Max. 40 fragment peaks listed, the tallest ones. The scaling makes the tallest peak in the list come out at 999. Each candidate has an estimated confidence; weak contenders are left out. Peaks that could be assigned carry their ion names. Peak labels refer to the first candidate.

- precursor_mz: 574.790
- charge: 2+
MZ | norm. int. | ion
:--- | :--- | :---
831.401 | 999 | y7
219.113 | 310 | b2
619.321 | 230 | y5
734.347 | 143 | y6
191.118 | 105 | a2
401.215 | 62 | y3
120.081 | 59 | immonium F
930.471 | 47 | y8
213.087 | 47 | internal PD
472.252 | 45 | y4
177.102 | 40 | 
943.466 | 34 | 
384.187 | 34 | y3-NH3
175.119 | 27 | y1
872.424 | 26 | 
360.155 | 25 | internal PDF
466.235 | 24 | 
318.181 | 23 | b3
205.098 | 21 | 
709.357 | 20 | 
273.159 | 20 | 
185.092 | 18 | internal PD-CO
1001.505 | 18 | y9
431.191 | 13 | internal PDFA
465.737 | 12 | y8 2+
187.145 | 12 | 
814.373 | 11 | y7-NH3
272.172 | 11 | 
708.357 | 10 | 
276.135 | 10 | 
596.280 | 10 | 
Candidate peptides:
- FAVPDFAPER - confident
Mods: none
Chemical formula: C54H77N13O15
Bond coverage: 8 of 9
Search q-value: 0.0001
Precursor neutral mass: 1147.565 Da

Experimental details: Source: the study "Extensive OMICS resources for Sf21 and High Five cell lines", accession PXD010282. Species listed for the study: Spodoptera frugiperda and Trichoplusia ni. Conditions of this sample: strain: High Five; material: cells; extract: tryptic peptides, high pH reversed-phase prefractionated; method: MaxQuant Andromeda peak list, HCD FTMS. Enzyme: trypsin. Note that fragments of known charge are reported as if singly charged.